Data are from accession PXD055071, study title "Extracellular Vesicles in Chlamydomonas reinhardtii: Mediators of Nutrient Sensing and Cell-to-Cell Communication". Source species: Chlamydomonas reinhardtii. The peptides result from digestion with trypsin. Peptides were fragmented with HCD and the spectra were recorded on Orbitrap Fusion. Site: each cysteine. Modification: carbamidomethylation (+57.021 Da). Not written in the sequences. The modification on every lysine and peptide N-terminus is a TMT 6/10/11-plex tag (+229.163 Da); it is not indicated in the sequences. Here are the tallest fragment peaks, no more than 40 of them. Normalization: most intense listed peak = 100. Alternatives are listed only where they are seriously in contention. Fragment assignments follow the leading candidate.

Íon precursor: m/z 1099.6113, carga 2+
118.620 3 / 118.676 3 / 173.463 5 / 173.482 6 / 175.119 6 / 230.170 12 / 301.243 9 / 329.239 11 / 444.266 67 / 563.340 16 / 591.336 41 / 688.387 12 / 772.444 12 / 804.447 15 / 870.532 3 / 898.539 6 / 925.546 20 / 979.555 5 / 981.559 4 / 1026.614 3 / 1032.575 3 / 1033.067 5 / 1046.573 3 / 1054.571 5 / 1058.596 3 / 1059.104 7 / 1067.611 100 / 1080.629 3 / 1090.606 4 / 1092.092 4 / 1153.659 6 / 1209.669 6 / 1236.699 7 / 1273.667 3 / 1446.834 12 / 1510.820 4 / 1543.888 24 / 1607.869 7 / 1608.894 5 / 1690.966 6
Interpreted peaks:
y1 175.119
tag ion 230.170
a1 301.243
b1 329.239
b2 444.266
a3 563.340
b3 591.336
b4 688.387
y14-CH4SO++ 772.444
y14++ 804.447
y8 925.546
b7-CH4SO 981.559
p-CH4SO++ 1067.611
b8-CH4SO 1080.629
p-H2O++ 1090.606
y10 1153.659
b9-CH4SO 1209.669
y11-CH4SO 1236.699
b9 1273.667
y13-CH4SO 1446.834
y13 1510.820
y14-CH4SO 1543.888
y14 1607.869
Suggested sequence: VDFPPLM[Oxidation]VEPVLQLAER
Certainty: confident, 99%
Precursor mass error: +2.8 ppm | Bonds covered: 7 of 16 | Precursor neutral mass: 2197.208 Da | Order not fixed by the main ion series: P5-M7, V8-E9, P10-E16